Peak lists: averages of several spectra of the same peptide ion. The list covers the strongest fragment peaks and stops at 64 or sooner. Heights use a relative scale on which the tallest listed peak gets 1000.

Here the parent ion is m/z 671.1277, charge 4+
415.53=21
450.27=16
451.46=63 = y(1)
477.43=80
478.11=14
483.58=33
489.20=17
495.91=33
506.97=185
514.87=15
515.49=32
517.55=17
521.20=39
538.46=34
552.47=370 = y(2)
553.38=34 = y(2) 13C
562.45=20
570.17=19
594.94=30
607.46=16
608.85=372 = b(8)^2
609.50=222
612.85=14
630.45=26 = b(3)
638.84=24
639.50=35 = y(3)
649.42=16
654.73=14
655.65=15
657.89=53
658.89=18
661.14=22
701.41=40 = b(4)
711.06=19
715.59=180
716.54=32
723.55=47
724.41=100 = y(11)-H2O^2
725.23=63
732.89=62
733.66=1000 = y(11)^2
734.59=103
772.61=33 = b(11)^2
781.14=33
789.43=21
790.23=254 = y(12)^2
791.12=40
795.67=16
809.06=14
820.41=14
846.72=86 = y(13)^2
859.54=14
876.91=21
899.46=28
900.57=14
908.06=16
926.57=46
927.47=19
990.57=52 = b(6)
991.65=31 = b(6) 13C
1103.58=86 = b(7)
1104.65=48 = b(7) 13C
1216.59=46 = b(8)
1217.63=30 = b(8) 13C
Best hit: [iTRAQ8plex]-VILAEC[Carbamidomethyl]ILPETPDSSLSTK[iTRAQ8plex]
Assignment confidence: almost certain
Modified residues: an iTRAQ 8-plex tag on the N-terminus, carbamidomethylation on C6 and an iTRAQ 8-plex tag on K19
Intensity explained: 60%
From protein: Flavone 3'-O-methyltransferase 1 (OMT1, Q9FK25)
Location: 291-309
Residues whose order the peaks leave open: V1-L3, E5-C6, P9-T11, P12-L16

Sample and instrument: The sample comes from Arabidopsis thaliana. Ion dissociation was performed by CID. Expect fragment mass errors of up to 0.5 m/z.